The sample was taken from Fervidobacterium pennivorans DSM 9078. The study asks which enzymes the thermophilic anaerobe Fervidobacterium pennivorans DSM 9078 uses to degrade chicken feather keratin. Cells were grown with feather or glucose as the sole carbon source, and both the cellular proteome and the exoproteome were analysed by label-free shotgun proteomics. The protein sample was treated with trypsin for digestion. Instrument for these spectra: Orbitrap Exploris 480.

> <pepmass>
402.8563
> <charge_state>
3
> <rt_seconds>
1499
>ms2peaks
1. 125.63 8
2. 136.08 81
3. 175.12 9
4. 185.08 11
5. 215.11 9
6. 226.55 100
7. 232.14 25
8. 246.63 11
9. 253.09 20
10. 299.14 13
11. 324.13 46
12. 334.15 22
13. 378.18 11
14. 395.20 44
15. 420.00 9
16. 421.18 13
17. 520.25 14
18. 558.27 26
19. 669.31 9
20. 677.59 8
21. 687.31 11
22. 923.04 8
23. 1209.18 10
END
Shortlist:
1. DHAPVEYYGR (99%)
Modified residues: none
Theoretical neutral mass: 1205.5465 Da
Explained intensity: 62%
Source protein: 2-oxoacid:ferredoxin oxidoreductase, alpha subunit (Ferpe_0349, H9UAE7)
Protein positions: 323-332
Species: Fervidobacterium pennivorans
Order not shown by the fragments: D1-H2
Explained peaks: immonium Y (136.08); y1 (175.12); y2-NH3 (215.11); y2 (232.14); b2 (253.09); b3 (324.13); y3-NH3 (378.18); y3 (395.20); b4 (421.18); b5 (520.25); y4 (558.27); y5-H2O (669.31); y5 (687.31)